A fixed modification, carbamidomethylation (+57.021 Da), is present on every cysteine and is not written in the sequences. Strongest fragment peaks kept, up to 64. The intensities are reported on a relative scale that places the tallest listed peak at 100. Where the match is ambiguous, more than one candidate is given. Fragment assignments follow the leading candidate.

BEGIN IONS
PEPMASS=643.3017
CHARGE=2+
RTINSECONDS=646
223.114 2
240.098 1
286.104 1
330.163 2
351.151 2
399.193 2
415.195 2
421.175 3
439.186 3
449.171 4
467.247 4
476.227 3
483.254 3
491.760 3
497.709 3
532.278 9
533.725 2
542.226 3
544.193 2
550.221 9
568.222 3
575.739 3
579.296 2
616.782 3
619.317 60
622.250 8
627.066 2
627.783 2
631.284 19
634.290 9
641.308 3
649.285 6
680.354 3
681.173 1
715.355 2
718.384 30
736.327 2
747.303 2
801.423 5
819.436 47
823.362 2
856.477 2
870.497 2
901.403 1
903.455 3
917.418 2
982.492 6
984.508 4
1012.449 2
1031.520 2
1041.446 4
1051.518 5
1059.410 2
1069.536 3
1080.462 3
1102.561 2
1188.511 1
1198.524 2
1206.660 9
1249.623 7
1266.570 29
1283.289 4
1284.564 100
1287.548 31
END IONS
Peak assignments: {"b3-H2O": 286.104, "internal-SSYT": 439.186, "b4-H2O": 449.171, "y9++": 491.760, "y5": 532.278, "b5-H2O": 550.221, "b5": 568.222, "y6": 619.317, "p-H2O++": 634.290, "b6-H2O": 649.285, "y7": 718.384, "b7-H2O": 736.327, "y8-H2O": 801.423, "y8": 819.436, "y9": 982.492, "y10-H2O": 1051.518, "y10": 1069.536}
Possible sequences:
* ESSYTVSGSVNR	very strong, 99%
Mods: none | Formula: C52H84N16O22 | Monoisotopic mass: 1284.5946 Da | Precursor error: -4.5 ppm | Share of listed intensity explained: 41% | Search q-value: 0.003 | Order not fixed by the main ion series: E1-S2, G8-R12

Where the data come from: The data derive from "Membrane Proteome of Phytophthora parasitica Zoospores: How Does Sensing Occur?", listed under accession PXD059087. Organism: Phytophthora nicotianae. The study asks which membrane proteins of Phytophthora parasitica zoospores could mediate environmental sensing, and whether they are polarized between flagella and cell body. Flagella and cell bodies were separated by vortexing, enriched for membrane proteins, gel-fractionated into bands and analysed by label-free LC-MS/MS in four biological replicates per fraction. Recorded for this sample: material: zoospore cell body membrane fraction; time: zoospore stage; medium: V8 liquid medium, then 2% water agar for 7 days, zoospores released in water; extract: membrane-enriched (Mem-PER), SDS-PAGE gel band in-gel tryptic digest. Protease used: trypsin. MS/MS acquired on timsTOF Pro.